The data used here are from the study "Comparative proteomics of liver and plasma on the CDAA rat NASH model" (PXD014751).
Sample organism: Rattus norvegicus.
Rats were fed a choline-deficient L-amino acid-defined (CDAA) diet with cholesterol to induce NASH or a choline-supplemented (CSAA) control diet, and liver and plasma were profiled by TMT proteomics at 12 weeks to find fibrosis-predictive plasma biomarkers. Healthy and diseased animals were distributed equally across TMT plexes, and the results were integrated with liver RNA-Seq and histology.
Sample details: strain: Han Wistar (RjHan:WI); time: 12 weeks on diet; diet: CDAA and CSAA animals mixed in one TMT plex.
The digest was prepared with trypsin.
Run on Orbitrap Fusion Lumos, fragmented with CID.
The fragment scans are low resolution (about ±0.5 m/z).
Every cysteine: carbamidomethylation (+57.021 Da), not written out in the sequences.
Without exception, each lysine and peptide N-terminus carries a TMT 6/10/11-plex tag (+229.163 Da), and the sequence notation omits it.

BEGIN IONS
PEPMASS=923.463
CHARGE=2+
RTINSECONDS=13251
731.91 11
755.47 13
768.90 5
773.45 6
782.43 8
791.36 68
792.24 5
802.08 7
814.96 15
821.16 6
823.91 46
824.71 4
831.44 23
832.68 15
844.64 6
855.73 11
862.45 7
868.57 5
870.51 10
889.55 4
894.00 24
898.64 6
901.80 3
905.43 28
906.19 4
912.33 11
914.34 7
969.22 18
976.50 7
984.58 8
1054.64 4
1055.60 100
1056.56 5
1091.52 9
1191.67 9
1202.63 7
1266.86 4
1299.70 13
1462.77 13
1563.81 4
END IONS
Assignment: GQNLLDGGAPFYTTY - 99%
Chemical formula: C82[13C]4H125N18[15N]O26 | Theoretical neutral mass: 1844.9148 Da | Bond coverage: 7 of 14 | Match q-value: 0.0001 | Protein match: Alpha-methylacyl-CoA racemase (Amacr, P70473) | Peptide ends: one end was not made by the enzyme | Residues whose order the peaks leave open: G1-L5, P10-F11, T14-Y15
Labelled peaks: {"755.47": "b5", "773.45": "y6-H2O", "791.36": "y6", "792.24": "y6 M+1", "862.45": "y7", "870.51": "b6", "976.50": "y9", "984.58": "b8", "1055.60": "b9", "1056.56": "b9 M+1", "1091.52": "y10", "1299.70": "b11", "1462.77": "b12", "1563.81": "b13"}